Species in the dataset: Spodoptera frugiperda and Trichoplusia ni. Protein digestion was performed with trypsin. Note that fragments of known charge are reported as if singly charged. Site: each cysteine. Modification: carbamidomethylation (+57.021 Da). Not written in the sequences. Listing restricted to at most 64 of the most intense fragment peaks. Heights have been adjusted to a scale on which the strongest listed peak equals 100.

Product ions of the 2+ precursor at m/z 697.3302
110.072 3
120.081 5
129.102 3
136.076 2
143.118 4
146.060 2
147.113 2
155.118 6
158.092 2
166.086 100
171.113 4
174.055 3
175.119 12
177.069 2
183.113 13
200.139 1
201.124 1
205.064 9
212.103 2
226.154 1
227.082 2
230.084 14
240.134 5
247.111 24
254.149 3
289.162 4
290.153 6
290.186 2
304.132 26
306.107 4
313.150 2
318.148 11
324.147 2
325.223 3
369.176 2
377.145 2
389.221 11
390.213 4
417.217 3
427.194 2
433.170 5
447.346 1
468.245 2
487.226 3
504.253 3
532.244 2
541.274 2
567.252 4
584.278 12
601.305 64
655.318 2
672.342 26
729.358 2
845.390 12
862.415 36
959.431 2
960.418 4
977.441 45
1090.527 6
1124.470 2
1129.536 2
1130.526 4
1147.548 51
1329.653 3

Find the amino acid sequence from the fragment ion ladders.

With a charge of 2+, the precursor at m/z 697.3302 amounts to 1392.646 Da as a neutral molecule.

y ladder, read from the C-terminal end, beginning with water plus a proton (19.018):
y1 175.119: +156.101 = R
y2 289.162: +114.043 = N
y3 390.213: +101.051 = T
y4 504.253: +114.040 = N
y5 601.305: +97.052 = P
y6 672.342: +71.037 = A
y7 862.415: +190.073 = W(+3.99)
y8 977.441: +115.026 = D
y9 1090.527: +113.086 = L/I
y10 1147.548: +57.021 = G
From the end of the y ladder to the whole peptide (MH+): 246.11 = tentatively M(+15.99) + V, order unknown

b-ion ladder, read starting at the N-terminus, from a single proton (1.007):
b2 247.111: +246.104 = tentatively M(+15.99) + V, order unknown
b3 304.132: +57.021 = G
b4 417.217: +113.085 = L/I
b5 532.244: +115.027 = D

From these steps alone: (246.104 Da)GLDW[+3.9949]APNTNR. L is written for L/I.

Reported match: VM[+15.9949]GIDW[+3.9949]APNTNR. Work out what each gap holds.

VM[+15.9949] accounts for the 246.104 gap (calc. 246.104).
Peptide mass: 1392.646 Da (calculated).

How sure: very likely, 90%
Marked peaks:
* 175.119 = y1 +R
* 289.162 = y2 +N
* 390.213 = y3 +T
* 504.253 = y4 +N
* 601.305 = y5 +P
* 672.342 = y6 +A
* 862.415 = y7 +W[+3.9949]
* 977.441 = y8 +D
* 1090.527 = y9 +I
* 1147.548 = y10 +G
* 247.111 = b2 +VM[+15.9949]
* 304.132 = b3 +G
* 417.217 = b4 +I
* 532.244 = b5 +D
* 158.092 = y1-NH3
* 487.226 = y4-NH3
* 584.278 = y5-NH3
* 655.318 = y6-NH3
* 845.390 = y7-NH3
* 959.431 = y8-H2O
* 960.418 = y8-NH3
* 1129.536 = y10-H2O
* 1130.526 = y10-NH3
* 183.113 = b2-CH4SO
* 240.134 = b3-CH4SO
* 468.245 = b5-CH4SO
* 729.358 = b7-CH4SO
* 389.221 = a4
* 143.118 = int. GI-CO
* 171.113 = int. GI
* 177.069 = int. M[+15.9949]G-CO
* 205.064 = int. M[+15.9949]G
* 212.103 = int. PN
* 306.107 = int. DW[+3.9949]
* 313.150 = int. PNT
* 318.148 = int. M[+15.9949]GI
* 377.145 = int. DW[+3.9949]A
* 427.194 = int. PNTN